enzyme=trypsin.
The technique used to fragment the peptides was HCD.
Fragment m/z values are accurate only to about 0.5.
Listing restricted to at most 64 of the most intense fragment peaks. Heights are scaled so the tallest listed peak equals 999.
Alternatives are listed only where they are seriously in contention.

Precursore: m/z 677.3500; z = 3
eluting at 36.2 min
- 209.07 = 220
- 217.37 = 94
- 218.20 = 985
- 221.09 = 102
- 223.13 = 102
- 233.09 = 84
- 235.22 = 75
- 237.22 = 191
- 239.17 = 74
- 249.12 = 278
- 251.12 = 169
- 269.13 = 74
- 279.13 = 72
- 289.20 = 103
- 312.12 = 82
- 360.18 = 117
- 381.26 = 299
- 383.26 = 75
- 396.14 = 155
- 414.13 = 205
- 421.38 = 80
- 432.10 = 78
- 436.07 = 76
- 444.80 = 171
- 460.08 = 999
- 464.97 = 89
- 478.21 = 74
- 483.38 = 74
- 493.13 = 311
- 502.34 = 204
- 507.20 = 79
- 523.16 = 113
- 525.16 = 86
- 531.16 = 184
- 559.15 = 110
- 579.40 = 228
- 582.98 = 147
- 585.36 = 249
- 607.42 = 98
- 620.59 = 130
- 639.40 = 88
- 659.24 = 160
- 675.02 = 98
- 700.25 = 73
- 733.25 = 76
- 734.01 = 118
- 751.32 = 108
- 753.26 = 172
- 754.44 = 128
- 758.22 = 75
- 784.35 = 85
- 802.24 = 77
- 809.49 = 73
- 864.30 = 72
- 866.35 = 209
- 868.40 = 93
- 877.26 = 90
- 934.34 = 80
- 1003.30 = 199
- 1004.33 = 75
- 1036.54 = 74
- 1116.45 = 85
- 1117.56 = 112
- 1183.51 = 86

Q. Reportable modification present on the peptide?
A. No, nothing to report.

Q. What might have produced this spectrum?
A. {"YIHTNATIIHIDDYAAAK": "99%"}

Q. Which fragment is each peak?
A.
| m/z | ion |
|---|---|
| 218.20 | y(2) |
| 249.12 | a(2) |
| 289.20 | y(3) |
| 360.18 | y(4) |
| 396.14 | b(3)-H2O |
| 414.13 | b(3) |
| 493.13 | y(9)-H2O(2+) |
| 502.34 | y(9)(2+) |
| 523.16 | y(5) |
| 559.15 | y(10)(2+) |
| 582.98 | b(10)(2+) |
| 585.36 | y(16)(3+) |
| 639.40 | b(11)(2+) |
| 700.25 | b(6) |
| 753.26 | y(7) |
| 758.22 | y(14)(2+) |
| 784.35 | b(7)-NH3 |
| 866.35 | y(8) |
| 868.40 | y(16)-H2O(2+) |
| 877.26 | y(16)(2+) |
| 1003.30 | y(9) |
| 1004.33 | y(9) M+1 |
| 1116.45 | y(10) |

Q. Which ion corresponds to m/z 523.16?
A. The identity of the m/z 523.16 peak is y(5): the last 5 residues (YAAAK), charge 1+.

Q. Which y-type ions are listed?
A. y2, y3, y4, y5, y7, y8, y9, y10, y14 and y16.

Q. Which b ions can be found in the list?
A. b3, b6, b10 and b11.

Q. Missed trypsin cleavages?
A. Missed cleavages: none.